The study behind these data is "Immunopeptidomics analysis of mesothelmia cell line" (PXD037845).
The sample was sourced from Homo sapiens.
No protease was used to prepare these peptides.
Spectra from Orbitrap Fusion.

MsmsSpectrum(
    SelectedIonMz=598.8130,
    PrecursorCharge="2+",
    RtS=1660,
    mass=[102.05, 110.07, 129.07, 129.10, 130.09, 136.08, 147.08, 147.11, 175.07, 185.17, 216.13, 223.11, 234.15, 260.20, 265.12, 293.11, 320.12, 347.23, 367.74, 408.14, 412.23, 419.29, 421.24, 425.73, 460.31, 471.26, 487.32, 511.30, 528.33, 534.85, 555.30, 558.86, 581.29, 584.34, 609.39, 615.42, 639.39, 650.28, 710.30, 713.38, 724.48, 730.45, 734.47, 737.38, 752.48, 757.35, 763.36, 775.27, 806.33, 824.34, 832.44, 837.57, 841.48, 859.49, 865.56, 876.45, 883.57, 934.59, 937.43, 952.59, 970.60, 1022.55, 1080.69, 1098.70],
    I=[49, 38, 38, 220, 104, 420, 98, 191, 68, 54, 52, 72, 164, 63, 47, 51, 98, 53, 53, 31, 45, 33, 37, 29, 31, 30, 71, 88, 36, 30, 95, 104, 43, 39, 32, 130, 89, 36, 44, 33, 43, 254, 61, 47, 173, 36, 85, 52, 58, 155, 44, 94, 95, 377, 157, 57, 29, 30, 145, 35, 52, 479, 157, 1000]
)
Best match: SSYEDKNLLK
Probability correct: 99%
Other candidates: none
Mods: none | Bond coverage: 9 of 9 | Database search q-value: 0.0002 | Protein's organism: Homo sapiens | Precursor neutral mass: 1195.611 Da | Order not fixed by the main ion series: none
Annotation: 147.11 y1, 260.20 y2, 487.32 y4, 615.42 y5, 730.45 y6, 859.49 y7, 1022.55 y8, 555.30 y9^2+, 175.07 b2, 710.30 b6, 824.34 b7, 937.43 b8, 129.10 y1-H2O, 130.09 y1-NH3, 841.48 y7-H2O, 421.24 y7-H2O^2+, 320.12 b3-H2O, 806.33 b7-H2O, 147.08 a2, 265.12 YE-CO internal, 293.11 YE internal, 408.14 YED internal, 471.26 DKNL internal, 102.05 immonium E, 136.08 immonium Y